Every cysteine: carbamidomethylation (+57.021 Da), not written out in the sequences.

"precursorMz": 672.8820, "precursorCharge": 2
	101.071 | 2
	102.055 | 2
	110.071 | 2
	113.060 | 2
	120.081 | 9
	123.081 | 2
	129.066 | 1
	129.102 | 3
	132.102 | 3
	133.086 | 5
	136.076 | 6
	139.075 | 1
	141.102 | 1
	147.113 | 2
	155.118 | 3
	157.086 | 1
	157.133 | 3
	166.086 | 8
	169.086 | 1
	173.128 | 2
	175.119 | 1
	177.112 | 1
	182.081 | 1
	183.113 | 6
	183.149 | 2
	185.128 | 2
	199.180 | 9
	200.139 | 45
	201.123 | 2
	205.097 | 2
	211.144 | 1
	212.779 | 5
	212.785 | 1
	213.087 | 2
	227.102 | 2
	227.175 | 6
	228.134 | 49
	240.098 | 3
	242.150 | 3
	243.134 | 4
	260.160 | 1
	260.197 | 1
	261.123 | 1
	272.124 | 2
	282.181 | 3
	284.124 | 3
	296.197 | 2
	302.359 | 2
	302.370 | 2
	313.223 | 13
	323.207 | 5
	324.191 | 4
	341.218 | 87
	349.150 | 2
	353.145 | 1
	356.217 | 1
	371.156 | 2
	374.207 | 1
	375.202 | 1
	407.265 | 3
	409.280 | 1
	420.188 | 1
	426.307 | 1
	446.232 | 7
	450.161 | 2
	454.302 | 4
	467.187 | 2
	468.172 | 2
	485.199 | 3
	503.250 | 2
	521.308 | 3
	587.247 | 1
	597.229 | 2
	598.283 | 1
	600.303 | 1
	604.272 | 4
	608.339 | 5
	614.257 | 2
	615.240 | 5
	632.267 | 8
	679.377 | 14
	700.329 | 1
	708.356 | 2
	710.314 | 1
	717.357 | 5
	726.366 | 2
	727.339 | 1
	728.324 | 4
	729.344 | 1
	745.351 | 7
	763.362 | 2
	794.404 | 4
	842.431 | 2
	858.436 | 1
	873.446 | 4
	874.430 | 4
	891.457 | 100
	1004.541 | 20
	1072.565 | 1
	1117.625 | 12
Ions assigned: [(120.081, "immonium F"), (129.102, "y(1)-H2O"), (147.113, "y(1)"), (183.149, "int IP-CO"), (199.180, "int LL-CO"), (200.139, "a(2)"), (211.144, "int IP"), (213.087, "int PD"), (227.175, "int LL"), (228.134, "b(2)"), (260.197, "y(2)"), (284.124, "int PDA"), (313.223, "a(3)"), (323.207, "b(3)-H2O"), (324.191, "b(3)-NH3"), (341.218, "b(3)"), (349.150, "int SNF"), (371.156, "int PDAS"), (375.202, "int NFL"), (407.265, "y(3)"), (420.188, "int ASNF"), (426.307, "a(4)"), (446.232, "y(8)++"), (454.302, "b(4)"), (485.199, "int PDASN"), (521.308, "y(4)"), (608.339, "y(5)"), (632.267, "int PDASNF"), (679.377, "y(6)"), (794.404, "y(7)"), (873.446, "y(8)-H2O"), (874.430, "y(8)-NH3"), (891.457, "y(8)"), (1004.541, "y(9)"), (1117.625, "y(10)")]
Possible peptides:
- NLLIPDASNFLK, 0.99
PTMs: none
Precursor error: +3.4 ppm
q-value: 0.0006
Measured neutral mass: 1343.749 Da
Stretches of unproven order: N1-L2

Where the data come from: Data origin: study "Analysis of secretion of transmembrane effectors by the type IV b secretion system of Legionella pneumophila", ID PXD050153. The sample material stems from Legionella pneumophila. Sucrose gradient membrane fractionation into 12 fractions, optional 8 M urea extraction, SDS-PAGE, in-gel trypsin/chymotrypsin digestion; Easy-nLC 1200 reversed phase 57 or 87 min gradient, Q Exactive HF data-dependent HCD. Enzymatic digestion was performed using trypsin. The technique used to fragment the peptides was HCD.